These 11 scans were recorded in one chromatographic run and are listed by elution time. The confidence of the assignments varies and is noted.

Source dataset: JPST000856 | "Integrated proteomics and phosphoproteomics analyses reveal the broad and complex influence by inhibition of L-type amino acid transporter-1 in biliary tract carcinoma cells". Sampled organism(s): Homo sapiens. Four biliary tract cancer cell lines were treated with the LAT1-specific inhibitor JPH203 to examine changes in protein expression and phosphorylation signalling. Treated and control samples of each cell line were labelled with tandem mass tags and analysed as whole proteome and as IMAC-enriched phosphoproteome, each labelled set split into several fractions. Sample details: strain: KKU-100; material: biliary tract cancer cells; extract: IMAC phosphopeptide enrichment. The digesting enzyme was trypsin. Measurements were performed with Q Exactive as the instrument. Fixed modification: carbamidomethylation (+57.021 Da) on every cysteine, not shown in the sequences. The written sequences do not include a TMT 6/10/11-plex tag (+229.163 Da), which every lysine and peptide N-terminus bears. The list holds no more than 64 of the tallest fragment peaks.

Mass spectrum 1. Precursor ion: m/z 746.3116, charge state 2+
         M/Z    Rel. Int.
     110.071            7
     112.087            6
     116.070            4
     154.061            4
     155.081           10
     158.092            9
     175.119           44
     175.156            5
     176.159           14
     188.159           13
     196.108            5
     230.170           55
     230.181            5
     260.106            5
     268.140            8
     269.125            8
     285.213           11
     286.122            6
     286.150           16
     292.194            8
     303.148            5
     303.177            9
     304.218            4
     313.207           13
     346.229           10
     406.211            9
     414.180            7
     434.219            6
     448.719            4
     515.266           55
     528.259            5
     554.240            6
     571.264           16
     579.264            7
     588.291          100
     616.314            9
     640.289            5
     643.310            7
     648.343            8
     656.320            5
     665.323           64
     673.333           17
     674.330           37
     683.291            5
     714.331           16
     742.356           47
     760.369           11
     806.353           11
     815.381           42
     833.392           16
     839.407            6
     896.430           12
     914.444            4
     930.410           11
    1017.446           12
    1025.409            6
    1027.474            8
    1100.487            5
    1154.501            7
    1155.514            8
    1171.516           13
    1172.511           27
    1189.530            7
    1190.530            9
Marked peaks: 175.119 y1 +R; 303.177 y2 +Q; 434.219 y3 +M; 588.291 y5 +PG; 579.264 b3 +M[+15.9949]SD; 158.092 y1-17; 286.150 y2-17; 571.264 y5-17; 714.331 y7-98; 815.381 y8-98; 930.410 y9-98; 1017.446 y10-98; 515.266 b3-64; 616.314 b4-64; 673.333 b5-64; 806.353 b6-98; 286.122 internal-PGM; 414.180 internal-PGMQ; 112.087 immonium R-17; 230.170 tag ion
First choice: M[+15.9949]SDTGS[+79.9663]PGMQR
P(correct): 95%
Competing matches: none
Error: -0.8 ppm

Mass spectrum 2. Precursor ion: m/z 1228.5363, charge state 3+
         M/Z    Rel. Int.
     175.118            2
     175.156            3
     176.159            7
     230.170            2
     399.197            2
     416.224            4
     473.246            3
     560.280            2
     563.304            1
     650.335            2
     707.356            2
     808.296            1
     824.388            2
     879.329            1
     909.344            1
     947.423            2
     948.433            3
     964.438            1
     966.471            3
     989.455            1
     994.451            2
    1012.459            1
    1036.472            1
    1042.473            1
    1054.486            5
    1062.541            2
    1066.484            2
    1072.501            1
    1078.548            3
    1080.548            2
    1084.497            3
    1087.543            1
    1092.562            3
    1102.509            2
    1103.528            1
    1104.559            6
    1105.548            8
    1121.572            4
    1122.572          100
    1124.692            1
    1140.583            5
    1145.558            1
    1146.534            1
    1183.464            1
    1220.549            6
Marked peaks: nothing assigned
First choice: none found

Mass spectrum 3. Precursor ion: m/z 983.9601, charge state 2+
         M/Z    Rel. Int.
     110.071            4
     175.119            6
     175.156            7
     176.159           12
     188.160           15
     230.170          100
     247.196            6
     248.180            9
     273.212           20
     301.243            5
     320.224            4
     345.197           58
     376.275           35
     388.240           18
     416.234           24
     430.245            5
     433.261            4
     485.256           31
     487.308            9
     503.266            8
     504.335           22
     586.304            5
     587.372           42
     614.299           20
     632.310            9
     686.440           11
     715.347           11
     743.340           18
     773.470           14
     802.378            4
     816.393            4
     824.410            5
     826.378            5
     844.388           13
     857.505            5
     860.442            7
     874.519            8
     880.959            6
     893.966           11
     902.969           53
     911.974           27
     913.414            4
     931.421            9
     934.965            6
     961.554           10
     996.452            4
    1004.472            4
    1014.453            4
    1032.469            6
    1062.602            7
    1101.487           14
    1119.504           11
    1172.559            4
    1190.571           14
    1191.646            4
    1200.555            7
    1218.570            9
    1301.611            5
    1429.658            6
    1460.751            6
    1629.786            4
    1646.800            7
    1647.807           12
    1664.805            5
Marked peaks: 376.275 y1 +K; 504.335 y2 +Q; 345.197 b1 +D; 416.234 b2 +A; 503.266 b3 +S; 632.310 b4 +E; 487.308 y2-17; 587.372 y3-64; 686.440 y4-64; 773.470 y5-64; 874.519 y6-64; 961.554 y7-64; 485.256 b3-18; 614.299 b4-18; 743.340 b5-18; 844.388 b6-98; 931.421 b7-98; 1032.469 b8-98; 1119.504 b9-98; 1218.570 b10-98; 388.240 a2; 934.965 prec-98^2; 230.170 tag ion
First choice: DASEET[+79.9663]STSVM[+15.9949]QK
P(correct): 40%
Competing matches: DASEETS[+79.9663]TSVM[+15.9949]QK, 20%; DASEETSTS[+79.9663]VM[+15.9949]QK, 15%; DASEETST[+79.9663]SVM[+15.9949]QK, 10%
The fragments leave the site open.

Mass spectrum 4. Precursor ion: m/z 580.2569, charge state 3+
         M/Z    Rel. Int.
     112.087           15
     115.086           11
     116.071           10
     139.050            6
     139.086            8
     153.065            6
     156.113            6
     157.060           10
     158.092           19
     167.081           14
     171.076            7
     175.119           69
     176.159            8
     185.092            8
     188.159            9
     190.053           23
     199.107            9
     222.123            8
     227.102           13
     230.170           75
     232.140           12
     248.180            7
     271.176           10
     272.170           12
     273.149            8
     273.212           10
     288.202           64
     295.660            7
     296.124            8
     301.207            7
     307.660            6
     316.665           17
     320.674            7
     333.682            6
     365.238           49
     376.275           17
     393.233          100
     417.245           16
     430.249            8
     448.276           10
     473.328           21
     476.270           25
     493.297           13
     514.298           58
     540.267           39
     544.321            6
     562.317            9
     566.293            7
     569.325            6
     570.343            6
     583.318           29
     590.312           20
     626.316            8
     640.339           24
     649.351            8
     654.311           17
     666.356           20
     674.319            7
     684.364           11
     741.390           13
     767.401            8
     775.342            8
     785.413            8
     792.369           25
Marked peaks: 175.119 y1 +R; 288.202 y2 +L; 417.245 y3 +E; 514.298 y4 +P; 393.233 b1 +Y; 540.267 b2 +M[+15.9949]; 654.311 b3 +N; 158.092 y1-17; 271.176 y2-17; 583.318 y5-98; 684.364 y6-98; 785.413 y7-98; 476.270 b2-64; 590.312 b3-64; 792.369 b5-64; 365.238 a1; 626.316 a3; 199.107 internal-PE-28; 227.102 internal-PE; 112.087 immonium R-17; 230.170 tag ion
First choice: YM[+15.9949]NSDTTS[+79.9663]PELR
P(correct): 95%
Competing matches: none
Error: +0.3 ppm

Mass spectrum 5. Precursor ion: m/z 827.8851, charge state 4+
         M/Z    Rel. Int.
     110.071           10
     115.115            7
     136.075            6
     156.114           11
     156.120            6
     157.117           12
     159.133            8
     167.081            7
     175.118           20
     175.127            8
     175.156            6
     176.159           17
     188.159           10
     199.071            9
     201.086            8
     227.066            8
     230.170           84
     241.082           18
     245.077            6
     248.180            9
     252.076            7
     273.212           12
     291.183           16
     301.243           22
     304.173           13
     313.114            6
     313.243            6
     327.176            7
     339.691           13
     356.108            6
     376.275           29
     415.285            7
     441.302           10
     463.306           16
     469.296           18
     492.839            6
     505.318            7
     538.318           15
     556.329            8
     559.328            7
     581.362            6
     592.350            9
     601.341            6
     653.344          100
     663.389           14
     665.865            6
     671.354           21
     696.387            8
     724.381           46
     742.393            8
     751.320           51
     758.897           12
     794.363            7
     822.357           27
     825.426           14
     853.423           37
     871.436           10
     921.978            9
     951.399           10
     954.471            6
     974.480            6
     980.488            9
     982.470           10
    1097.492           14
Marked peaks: nothing assigned
First choice: no confident match

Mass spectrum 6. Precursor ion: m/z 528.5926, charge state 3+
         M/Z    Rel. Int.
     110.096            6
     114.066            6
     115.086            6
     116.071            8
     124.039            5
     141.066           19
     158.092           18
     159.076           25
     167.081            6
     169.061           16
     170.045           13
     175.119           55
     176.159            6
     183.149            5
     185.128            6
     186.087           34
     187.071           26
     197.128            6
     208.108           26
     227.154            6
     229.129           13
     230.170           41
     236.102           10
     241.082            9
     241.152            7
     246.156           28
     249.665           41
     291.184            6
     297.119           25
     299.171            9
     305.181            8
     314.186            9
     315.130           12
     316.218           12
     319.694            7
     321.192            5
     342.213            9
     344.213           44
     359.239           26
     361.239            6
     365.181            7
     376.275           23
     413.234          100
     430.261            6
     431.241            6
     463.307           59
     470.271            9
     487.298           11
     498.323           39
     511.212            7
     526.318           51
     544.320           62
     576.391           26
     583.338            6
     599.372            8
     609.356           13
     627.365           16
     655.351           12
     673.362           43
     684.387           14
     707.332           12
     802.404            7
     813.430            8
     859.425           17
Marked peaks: 175.119 y1 +R; 246.156 y2 +A; 359.239 y3 +L; 487.298 y4 +Q; 544.320 y5 +G; 673.362 y6 +E; 802.404 y7 +E; 859.425 y8 +G; 344.213 b1 +N; 511.212 b2 +S[+79.9663]; 158.092 y1-17; 229.129 y2-17; 342.213 y3-17; 470.271 y4-17; 655.351 y6-18; 413.234 b2-98; 526.318 b3-98; 627.365 b4-98; 707.332 b4-18; 684.387 b5-98; 813.430 b6-98; 316.218 a1; 141.066 internal-TG-18; 159.076 internal-TG; 169.061 internal-GE-18; 185.128 internal-LA; 186.087 internal-GQ; 187.071 internal-GE; 297.119 internal-EGQ-18; 299.171 internal-GQL; 315.130 internal-EGQ; 230.170 tag ion
First choice: NS[+79.9663]LTGEEGQLAR
P(correct): 99%
Competing matches: none
Error: +0.3 ppm
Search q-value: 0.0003

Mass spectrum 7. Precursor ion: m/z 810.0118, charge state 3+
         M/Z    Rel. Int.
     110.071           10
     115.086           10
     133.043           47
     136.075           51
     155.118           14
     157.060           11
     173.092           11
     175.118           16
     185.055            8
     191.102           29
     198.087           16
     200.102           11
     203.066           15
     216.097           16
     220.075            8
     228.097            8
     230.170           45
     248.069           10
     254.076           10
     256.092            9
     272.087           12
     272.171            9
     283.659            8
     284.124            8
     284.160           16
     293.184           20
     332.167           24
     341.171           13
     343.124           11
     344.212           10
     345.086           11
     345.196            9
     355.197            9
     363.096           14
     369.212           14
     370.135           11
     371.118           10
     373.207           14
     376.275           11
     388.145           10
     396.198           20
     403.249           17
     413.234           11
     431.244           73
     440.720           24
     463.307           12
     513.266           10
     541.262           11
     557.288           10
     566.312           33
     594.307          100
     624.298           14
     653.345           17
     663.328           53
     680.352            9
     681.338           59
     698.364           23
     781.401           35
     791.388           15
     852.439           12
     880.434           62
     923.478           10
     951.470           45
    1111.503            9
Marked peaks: 191.102 y2 +TA; 344.212 b2 +GG; 431.244 b3 +S; 594.307 b4 +Y; 681.338 b5 +S; 880.434 b7 +QA; 951.470 b8 +A; 1111.503 b9 +C; 173.092 y2-18; 373.207 y4-98; 413.234 b3-18; 663.328 b5-18; 791.388 b6-18; 403.249 a3; 566.312 a4; 653.345 a5; 852.439 a7; 923.478 a8; 185.055 internal-SD-18; 198.087 internal-SQ-18; 200.102 internal-QA; 203.066 internal-SD; 216.097 internal-SQ; 220.075 internal-CS-28; 248.069 internal-CS; 345.086 internal-CSD-18; 363.096 internal-CSD; 388.145 internal-QGSD; 133.043 immonium C(cam); 136.075 immonium Y; 230.170 tag ion
First choice: GGSYSQAACSDSAQGSDVS[+79.9663]LTA
P(correct): 50%
Competing matches: GGSYSQAACSDSAQGS[+79.9663]DVSLTA, 15%; GGSYSQAACSDS[+79.9663]AQGSDVSLTA, 15%; GGSYSQAACS[+79.9663]DSAQGSDVSLTA, 10%
The fragments leave the site open.

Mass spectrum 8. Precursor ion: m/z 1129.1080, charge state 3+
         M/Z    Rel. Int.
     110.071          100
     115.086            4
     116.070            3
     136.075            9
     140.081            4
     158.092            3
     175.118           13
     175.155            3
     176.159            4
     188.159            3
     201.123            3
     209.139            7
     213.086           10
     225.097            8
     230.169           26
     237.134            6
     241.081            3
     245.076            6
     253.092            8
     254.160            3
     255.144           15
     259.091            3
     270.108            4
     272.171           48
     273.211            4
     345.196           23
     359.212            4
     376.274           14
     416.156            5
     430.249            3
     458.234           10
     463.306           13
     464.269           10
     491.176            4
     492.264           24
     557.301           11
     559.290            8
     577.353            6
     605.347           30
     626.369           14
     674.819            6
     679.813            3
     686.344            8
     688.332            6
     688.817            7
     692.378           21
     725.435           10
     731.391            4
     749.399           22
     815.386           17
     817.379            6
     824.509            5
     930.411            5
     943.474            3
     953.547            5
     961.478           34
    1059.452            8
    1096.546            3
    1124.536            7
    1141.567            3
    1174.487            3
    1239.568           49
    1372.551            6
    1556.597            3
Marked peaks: 175.118 y1 +R; 272.171 y2 +P; 458.234 y4 +GE; 557.301 y5 +V; 686.344 y6 +E; 815.386 y7 +E; 930.411 y8 +D; 1059.452 y9 +E; 1174.487 y10 +D; 345.196 b1 +D; 492.264 b2 +F; 605.347 b3 +L; 692.378 b4 +S; 749.399 b5 +G; 961.478 b7 +PD; 1124.536 b8 +Y; 1239.568 b9 +D; 688.817 b10^2 +H; 817.379 b13^2 +VTG; 158.092 y1-17; 254.160 y2-18; 255.144 y2-17; 1372.551 y12-98; 731.391 b5-18; 943.474 b7-18; 679.813 b10-18^2; 464.269 a2; 577.353 a3; 1096.546 a8; 201.123 internal-LS; 209.139 internal-HV-28; 213.086 internal-PD; 225.097 internal-DH-28; 237.134 internal-HV; 241.081 internal-EE-18; 245.076 internal-ED; 253.092 internal-DH; 259.091 internal-EE; 270.108 internal-GPD; 416.156 internal-YDH; 491.176 internal-PDYD; 110.071 immonium H; 136.075 immonium Y; 230.169 tag ion
First choice: DFLSGPDYDHVTGS[+79.9663]DS[+79.9663]EDEDEEVGEPR
P(correct): 70%
Competing matches: DFLSGPDYDHVT[+79.9663]GSDS[+79.9663]EDEDEEVGEPR, 25%
The fragments leave the site open.

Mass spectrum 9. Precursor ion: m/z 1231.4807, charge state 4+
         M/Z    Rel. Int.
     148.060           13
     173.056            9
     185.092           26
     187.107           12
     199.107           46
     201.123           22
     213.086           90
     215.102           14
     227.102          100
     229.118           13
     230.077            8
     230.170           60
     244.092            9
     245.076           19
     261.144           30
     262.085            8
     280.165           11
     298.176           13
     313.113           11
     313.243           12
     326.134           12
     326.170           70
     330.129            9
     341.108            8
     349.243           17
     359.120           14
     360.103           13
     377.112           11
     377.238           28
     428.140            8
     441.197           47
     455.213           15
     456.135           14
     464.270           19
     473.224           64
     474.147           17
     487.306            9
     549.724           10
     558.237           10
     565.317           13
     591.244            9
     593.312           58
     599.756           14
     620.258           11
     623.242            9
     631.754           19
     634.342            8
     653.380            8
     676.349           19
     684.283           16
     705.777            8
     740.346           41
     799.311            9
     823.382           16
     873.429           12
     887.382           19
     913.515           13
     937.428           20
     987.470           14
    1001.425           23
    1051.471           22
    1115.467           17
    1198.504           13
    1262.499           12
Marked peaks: nothing assigned
First choice: unassigned

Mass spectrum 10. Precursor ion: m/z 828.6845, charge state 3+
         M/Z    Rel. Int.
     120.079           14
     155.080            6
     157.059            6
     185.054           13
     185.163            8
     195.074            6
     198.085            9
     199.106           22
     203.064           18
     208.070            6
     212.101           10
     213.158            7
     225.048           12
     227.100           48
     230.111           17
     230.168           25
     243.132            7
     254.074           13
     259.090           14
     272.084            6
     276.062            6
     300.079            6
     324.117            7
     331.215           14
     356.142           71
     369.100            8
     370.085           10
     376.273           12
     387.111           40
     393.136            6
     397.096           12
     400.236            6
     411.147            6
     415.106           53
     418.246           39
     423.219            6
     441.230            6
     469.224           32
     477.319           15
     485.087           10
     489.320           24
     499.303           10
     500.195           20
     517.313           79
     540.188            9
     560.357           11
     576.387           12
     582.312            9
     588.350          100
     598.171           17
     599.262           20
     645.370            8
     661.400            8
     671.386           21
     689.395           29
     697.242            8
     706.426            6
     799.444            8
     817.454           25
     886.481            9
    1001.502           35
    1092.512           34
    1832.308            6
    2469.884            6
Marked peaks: nothing assigned
First choice: no reliable match

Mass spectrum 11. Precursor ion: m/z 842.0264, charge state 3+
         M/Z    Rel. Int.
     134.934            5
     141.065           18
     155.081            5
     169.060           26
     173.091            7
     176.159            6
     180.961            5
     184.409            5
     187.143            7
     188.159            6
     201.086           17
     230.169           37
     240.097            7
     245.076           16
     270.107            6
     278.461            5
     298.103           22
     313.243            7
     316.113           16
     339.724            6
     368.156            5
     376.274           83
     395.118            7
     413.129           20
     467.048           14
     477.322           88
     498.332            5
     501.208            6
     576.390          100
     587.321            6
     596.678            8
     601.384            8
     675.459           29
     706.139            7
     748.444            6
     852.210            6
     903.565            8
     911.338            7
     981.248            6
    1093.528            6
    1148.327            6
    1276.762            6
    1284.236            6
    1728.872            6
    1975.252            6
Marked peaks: nothing assigned
First choice: unidentified